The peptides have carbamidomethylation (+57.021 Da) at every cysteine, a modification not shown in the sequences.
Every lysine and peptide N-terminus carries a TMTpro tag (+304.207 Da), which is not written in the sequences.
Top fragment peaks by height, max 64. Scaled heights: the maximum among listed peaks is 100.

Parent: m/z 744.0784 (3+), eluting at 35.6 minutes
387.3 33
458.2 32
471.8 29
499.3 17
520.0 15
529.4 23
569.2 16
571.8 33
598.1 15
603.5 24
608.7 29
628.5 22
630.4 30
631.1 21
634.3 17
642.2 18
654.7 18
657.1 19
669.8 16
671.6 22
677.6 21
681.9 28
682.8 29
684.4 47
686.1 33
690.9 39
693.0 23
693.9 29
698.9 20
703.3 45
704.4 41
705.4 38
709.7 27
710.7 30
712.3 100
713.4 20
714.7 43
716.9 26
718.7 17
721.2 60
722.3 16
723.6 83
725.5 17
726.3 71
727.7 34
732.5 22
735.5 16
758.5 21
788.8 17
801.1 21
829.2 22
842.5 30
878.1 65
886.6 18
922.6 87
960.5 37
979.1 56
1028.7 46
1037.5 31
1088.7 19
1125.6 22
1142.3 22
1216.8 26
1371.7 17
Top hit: QGLQQTQQQQQTAALVR
Confidence: almost certain
Chemical formula: C87[13C]7H161N29[15N]2O31
Precursor mass error: -0.7 ppm
Matched intensity: 34%
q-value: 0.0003
Neutral mass: 2229.213 Da
Order not fixed by the main ion series: Q1-L3
Assignments: 387.3 y3; 458.2 y4; 529.4 y5; 630.4 y6; 758.5 y7; 886.6 y8; 571.8 y10^2; 1371.7 y12; 686.1 y12^2; 603.5 b3; 960.5 b6; 1088.7 b7; 1216.8 b8; 608.7 b8^2; 801.1 b11^2; 922.6 b14^2; 979.1 b15^2; 1028.7 b16^2; 878.1 b13-H2O^2; 842.5 b12-H2O^2 or b5-NH3

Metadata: The sample material stems from Homo sapiens. Conditions of this sample: strain: HEK293T; material: cell lysate, soluble fraction after heating; treatment: thermal gradient 42-62 °C (PISA); fraction: 2. Digest: trypsin. Fragment spectra were generated by CID and measured on Orbitrap Eclipse. Expect fragment mass errors of up to 0.5 m/z.